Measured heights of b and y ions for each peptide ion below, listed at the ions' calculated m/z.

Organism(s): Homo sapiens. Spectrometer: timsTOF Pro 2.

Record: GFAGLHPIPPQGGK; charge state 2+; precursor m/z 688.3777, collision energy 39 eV
446.24 (32.4) = b5
583.30 (30.2) = b6
583.32 (100.0) = y6
680.35 (19.2) = b7
696.40 (29.1) = y7
793.44 (30.2) = b8
793.46 (41.7) = y8
890.49 (23.6) = b9
930.52 (13.7) = y9
987.54 (65.4) = b10
1115.60 (14.3) = b11
1172.62 (14.8) = b12

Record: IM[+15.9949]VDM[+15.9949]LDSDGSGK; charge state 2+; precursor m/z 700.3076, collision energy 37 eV
261.13 (57.7) = b2
463.21 (64.4) = y5
622.26 (100.0) = b5
665.27 (66.4) = y7
778.36 (58.6) = y8
850.37 (26.0) = b7
1040.42 (65.4) = y10
1139.49 (50.0) = y11
1196.48 (46.1) = b11
1253.50 (64.4) = b12

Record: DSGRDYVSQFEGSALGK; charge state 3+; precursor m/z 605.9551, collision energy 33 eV
317.22 (77.3) = y3
388.26 (48.0) = y4
397.18 (71.4) = b7++
404.71 (82.5) = y8++
416.19 (37.7) = b4
475.29 (64.9) = y5
504.72 (22.7) = b9++
531.22 (52.6) = b5
532.31 (74.0) = y6
578.26 (48.7) = b10++
642.78 (56.5) = b11++
643.32 (51.3) = y12++
661.35 (93.5) = y7
694.28 (100.0) = b6
793.35 (77.3) = b7
807.40 (58.4) = y15++
808.42 (81.8) = y8
880.38 (72.7) = b8
936.48 (36.4) = y9
1008.44 (37.0) = b9
1023.51 (42.8) = y10
1155.51 (39.6) = b10

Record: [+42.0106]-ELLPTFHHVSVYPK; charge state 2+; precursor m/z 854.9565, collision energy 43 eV
398.23 (15.2) = b3
495.28 (79.9) = b4
1017.52 (5.5) = b8
1113.58 (30.5) = y9
1116.58 (48.8) = b9
1214.63 (49.4) = y10
1311.68 (100.0) = y11
1424.77 (5.5) = y12

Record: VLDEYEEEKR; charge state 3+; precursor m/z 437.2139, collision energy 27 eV
328.19 (78.6) = b3
345.67 (100.0) = y5++
427.21 (78.6) = y6++
432.26 (64.1) = y3
491.73 (70.9) = y7++
549.24 (63.2) = y8++
561.30 (75.2) = y4
605.78 (68.4) = y9++
690.34 (84.6) = y5
853.41 (48.7) = y6
982.45 (55.6) = y7
1097.47 (39.3) = y8

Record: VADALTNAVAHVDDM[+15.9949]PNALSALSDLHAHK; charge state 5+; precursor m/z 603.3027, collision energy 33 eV
284.17 (74.8) = y2
404.21 (74.8) = y7++
492.27 (47.8) = y4
539.79 (89.6) = y10++
605.35 (30.4) = y5
688.87 (100.0) = y13++
720.38 (76.5) = y6
737.39 (63.5) = y14++
807.41 (20.9) = y7
920.49 (46.9) = y8
975.47 (56.5) = y18++
991.53 (40.0) = y9
1044.00 (92.2) = y19++
1063.55 (21.7) = b11
1078.56 (57.4) = y10
1079.52 (15.6) = y20++

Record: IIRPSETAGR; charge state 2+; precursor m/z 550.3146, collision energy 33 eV
620.30 (78.7) = y6
717.35 (100.0) = y7
797.45 (48.5) = b7
868.49 (40.4) = b8
925.51 (38.2) = b9

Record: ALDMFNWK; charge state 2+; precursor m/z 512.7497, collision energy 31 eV
300.16 (75.9) = b3
333.19 (81.6) = y2
447.24 (68.9) = y3
578.26 (72.4) = b5
594.30 (65.5) = y4
692.31 (100.0) = b6
725.34 (51.7) = y5
840.37 (83.9) = y6
953.45 (23.0) = y7

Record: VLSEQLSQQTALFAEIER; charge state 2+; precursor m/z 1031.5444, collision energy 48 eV
300.19 (37.7) = b3
304.16 (90.6) = y2
417.25 (50.9) = y3
546.29 (46.2) = y4
557.29 (100.0) = b5
617.33 (91.5) = y5
670.38 (50.0) = b6
757.41 (38.7) = b7
764.39 (89.6) = y6
877.48 (48.1) = y7
885.47 (21.7) = b8
948.51 (61.3) = y8
1013.53 (68.8) = b9
1049.56 (43.4) = y9
1114.57 (71.7) = b10
1177.62 (42.5) = y10
1185.61 (62.3) = b11
1298.70 (27.4) = b12
1305.68 (64.2) = y11
1392.71 (75.5) = y12
1445.76 (8.5) = b13
1505.80 (36.8) = y13
1633.85 (31.1) = y14